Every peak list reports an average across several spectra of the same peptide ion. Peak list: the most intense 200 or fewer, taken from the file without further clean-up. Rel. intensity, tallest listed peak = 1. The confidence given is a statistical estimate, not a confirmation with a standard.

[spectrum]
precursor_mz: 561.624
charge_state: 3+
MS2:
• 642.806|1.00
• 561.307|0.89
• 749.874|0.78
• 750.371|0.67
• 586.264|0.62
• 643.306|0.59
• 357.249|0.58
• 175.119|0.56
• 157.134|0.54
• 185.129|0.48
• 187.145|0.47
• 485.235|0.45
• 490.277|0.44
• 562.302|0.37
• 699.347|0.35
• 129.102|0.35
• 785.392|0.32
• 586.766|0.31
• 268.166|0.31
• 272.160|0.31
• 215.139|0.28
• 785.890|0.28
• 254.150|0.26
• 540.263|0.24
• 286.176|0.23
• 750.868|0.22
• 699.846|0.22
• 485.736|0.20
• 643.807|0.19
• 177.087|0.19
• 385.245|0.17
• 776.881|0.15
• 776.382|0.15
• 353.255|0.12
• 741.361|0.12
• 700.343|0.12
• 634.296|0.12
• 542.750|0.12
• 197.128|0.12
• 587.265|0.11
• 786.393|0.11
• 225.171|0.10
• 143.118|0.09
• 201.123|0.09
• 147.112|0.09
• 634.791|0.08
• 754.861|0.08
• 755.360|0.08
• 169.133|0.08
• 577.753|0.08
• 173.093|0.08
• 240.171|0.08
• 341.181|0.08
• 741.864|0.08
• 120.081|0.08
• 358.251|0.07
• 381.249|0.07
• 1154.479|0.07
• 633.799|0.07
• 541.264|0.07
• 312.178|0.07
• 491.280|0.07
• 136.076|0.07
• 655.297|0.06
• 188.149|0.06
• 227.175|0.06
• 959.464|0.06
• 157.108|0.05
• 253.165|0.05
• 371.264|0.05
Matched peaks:
ion	m/z
y1	175.12
y2	312.18
y4	540.26
y5	655.30
y8++	485.24
y9++	542.75
y10++	586.26
y11++	642.81
y12++	699.35
y13++	749.87
y14++	785.39
b2	185.13
b3	286.18
y1-H2O	157.11
y10-NH3++	577.75
y11-H2O++	633.80
y11-NH3++	634.30
y13-NH3++	741.36
y14-H2O++	776.38
y14-NH3++	776.88
b3-H2O	268.17
b4-H2O	381.25
a2	157.13
AT internal	173.09
TL-CO internal	187.15
TL-H2O internal	197.13
LS internal	201.12
TL internal	215.14
LL internal	227.18
TL-CO internal M+1	188.15
y8++ M+1	485.74
y4 M+1	541.26
y10++ M+1	586.77
y10++ M+2	587.27
y11-NH3++ M+1	634.79
y11++ M+1	643.31
y11++ M+2	643.81
y12++ M+1	699.85
y12++ M+2	700.34
y13-NH3++ M+1	741.86
y13++ M+1	750.37
y13++ M+2	750.87
y14++ M+1	785.89
y14++ M+2	786.39
Candidates:
#1 LATLLSDASRDNNHR (confidence 99%)
Modifications: none
Chemical formula: C68H115N25O25
Calculated mass: 1681.8496 Da
Bonds covered: 11 of 14
Taxon: Escherichia coli
Order not fixed by the main ion series: A8-R10

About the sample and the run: Source organism: Escherichia coli. Peptide fragmentation: HCD.